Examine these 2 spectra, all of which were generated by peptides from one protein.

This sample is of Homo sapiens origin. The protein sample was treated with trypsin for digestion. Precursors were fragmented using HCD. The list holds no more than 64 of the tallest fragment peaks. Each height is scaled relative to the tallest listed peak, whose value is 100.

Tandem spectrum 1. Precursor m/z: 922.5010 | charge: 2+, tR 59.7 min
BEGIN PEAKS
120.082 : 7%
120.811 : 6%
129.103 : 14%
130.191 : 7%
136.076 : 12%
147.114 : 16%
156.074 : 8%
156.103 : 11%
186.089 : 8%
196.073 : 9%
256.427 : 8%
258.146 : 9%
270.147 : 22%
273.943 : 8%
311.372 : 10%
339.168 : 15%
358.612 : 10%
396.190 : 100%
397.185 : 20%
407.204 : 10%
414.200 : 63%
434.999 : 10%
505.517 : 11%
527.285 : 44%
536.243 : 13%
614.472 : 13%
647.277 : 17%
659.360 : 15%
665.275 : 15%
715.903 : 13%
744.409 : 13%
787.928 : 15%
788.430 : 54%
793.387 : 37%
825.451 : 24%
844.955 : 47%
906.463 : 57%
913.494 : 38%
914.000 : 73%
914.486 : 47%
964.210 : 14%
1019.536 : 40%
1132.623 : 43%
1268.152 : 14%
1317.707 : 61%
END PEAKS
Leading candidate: [+42.0106]-LNSGLGQLILKEEMEK (99%)
Matched peaks: 147.114 is y1, 536.243 is y4, 665.275 is y5, 793.387 is y6, 906.463 is y7, 1019.536 is y8, 1132.623 is y9, 1317.707 is y11, 659.360 is y11++, 715.903 is y12++, 744.409 is y13++, 787.928 is y14++, 844.955 is y15++, 156.103 is b1, 270.147 is b2, 414.200 is b4, 527.285 is b5, 825.451 is b8, 129.103 is y1-H2O, 258.146 is y2-H2O, 647.277 is y5-H2O, 339.168 is b3-H2O, 396.190 is b4-H2O, 913.494 is p-H2O++, 186.089 is internal GQ, 914.000 is p-H2O++ iso1

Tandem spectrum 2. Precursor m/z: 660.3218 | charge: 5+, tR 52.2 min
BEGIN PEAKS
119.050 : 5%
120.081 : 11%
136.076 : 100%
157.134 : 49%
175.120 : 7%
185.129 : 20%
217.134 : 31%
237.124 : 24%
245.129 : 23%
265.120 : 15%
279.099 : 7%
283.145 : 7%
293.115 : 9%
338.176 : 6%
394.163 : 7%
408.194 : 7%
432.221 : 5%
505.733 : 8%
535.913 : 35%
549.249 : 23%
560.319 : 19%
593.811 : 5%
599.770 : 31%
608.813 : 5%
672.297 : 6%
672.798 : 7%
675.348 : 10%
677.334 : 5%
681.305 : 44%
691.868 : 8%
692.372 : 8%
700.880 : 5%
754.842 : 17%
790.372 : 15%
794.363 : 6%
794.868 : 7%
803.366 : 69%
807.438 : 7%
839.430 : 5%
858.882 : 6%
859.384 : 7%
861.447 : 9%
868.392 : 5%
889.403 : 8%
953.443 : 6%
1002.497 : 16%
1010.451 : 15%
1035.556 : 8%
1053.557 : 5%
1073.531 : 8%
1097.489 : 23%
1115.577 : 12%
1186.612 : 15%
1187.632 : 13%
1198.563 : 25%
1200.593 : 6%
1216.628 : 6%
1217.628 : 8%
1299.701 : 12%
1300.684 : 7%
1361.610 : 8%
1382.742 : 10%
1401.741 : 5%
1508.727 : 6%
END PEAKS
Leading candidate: AIYDIERPDLITYEPFYTSGYDDKQER (99%)
Matched peaks: 175.120 is y1, 432.221 is y3, 560.319 is y4, 675.348 is y5, 338.176 is y5++, 790.372 is y6, 953.443 is y7, 1010.451 is y8, 505.733 is y8++, 1097.489 is y9, 549.249 is y9++, 599.770 is y10++, 1361.610 is y11, 681.305 is y11++, 754.842 is y12++, 803.366 is y13++, 535.913 is y13+++, 185.129 is b2, 861.447 is b7, 1073.531 is b9, 1186.612 is b10, 593.811 is b10++, 1299.701 is b11, 700.880 is b12++, 672.297 is y11-H2O++, 672.798 is y11-NH3++, 794.363 is y13-H2O++, 858.882 is y14-H2O++, 859.384 is y14-NH3++, 1382.742 is b12-H2O, 691.868 is b12-H2O++, 692.372 is b12-NH3++, 157.134 is a2, 217.134 is internal PF-CO, 237.124 is internal TY-CO, 245.129 is internal PF, 265.120 is internal TY, 279.099 is internal YD, 293.115 is internal YE, 394.163 is internal TYE, 408.194 is internal PFY, 120.081 is imm(F), 136.076 is imm(Y), 794.868 is y13-H2O++ iso1

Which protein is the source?
Actin-binding LIM protein 1 (ABLIM1, O14639).

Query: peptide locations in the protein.
AIYDIERPDLITYEPFYTSGYDDKQER (394-420), LNSGLGQLILKEEMEK (610-625).

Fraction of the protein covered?
43 of 778 amino acid residues (6%).